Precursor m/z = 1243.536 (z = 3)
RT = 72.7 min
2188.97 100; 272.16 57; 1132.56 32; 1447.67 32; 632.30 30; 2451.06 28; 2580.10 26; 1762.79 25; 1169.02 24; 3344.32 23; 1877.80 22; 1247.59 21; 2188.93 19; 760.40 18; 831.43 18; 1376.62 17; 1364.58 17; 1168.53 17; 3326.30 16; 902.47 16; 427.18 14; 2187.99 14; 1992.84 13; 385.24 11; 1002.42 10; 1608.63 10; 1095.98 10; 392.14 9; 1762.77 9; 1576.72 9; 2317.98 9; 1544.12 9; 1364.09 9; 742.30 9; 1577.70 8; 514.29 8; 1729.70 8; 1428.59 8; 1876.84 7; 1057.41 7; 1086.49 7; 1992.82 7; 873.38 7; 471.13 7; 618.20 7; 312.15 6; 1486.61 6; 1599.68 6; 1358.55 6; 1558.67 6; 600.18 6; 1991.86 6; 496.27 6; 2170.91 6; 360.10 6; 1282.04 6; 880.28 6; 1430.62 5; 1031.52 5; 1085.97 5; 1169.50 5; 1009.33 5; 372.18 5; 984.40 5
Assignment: TAVLEEDDEFEDFPVDDWEAEDTEAAKGNNEAK, probability 99%
Modifications: none; Molecular formula: C159H230N38O66; Monoisotopic mass: 3727.5809 Da; Intensity explained: 69%; Backbone bonds with an ion: 22 of 32; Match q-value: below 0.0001; Protein match: 26S proteasome complex subunit SEM1 (SMACR_03049, A0A8S8ZR06); Protein positions: 26-58; Taxon: Sordaria macrospora; Measured neutral mass: 3727.586 Da
Peak annotations:
2188.97 100 y20; 272.16 57 b3; 1132.56 32 y11; 1447.67 32 y14; 632.30 30 y6; 2451.06 28 y22; 2580.10 26 y23; 1762.79 25 y16; 1169.02 24 ?; 3344.32 23 y29; 1877.80 22 y17; 1247.59 21 y12; 2188.93 19 ?; 760.40 18 y7; 831.43 18 y8; 1376.62 17 y13; 1364.58 17 ?; 1168.53 17 y21^2; 3326.30 16 ?; 902.47 16 y9; 427.18 14 internal-PVDD; 2187.99 14 ?; 1992.84 13 y18; 385.24 11 b4; 1002.42 10 b9; 1608.63 10 ?; 1095.98 10 ?; 392.14 9 internal-DEF; 1762.77 9 ?; 1576.72 9 y15; 2317.98 9 ?; 1544.12 9 ?; 1364.09 9 y24^2; 742.30 9 ?; 1577.70 8 ?; 514.29 8 b5; 1729.70 8 ?; 1428.59 8 y25^2; 1876.84 7 ?; 1057.41 7 ?; 1086.49 7 ?; 1992.82 7 ?; 873.38 7 b8; 471.13 7 ?; 618.20 7 ?; 312.15 6 internal-PVD; 1486.61 6 ?; 1599.68 6 ?; 1358.55 6 ?; 1558.67 6 ?; 600.18 6 ?; 1991.86 6 ?; 496.27 6 b5-H2O; 2170.91 6 ?; 360.10 6 internal-EDD; 1282.04 6 y23-NH3^2; 880.28 6 ?; 1430.62 5 ?; 1031.52 5 y10; 1085.97 5 y20-H2O^2; 1169.50 5 ?; 1009.33 5 ?; 372.18 5 internal-LEE; 984.40 5 ?

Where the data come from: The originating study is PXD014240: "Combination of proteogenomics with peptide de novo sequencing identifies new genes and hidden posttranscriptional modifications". Organism of origin: Sordaria macrospora. Recorded for this sample: strain: R19027 (wild type); genotype: wild type; genome: PRJNA391581; material: mycelium; time: 7 days; medium: BMM liquid medium; method: trypsin digestion, pH 8. The enzyme used for digestion was trypsin.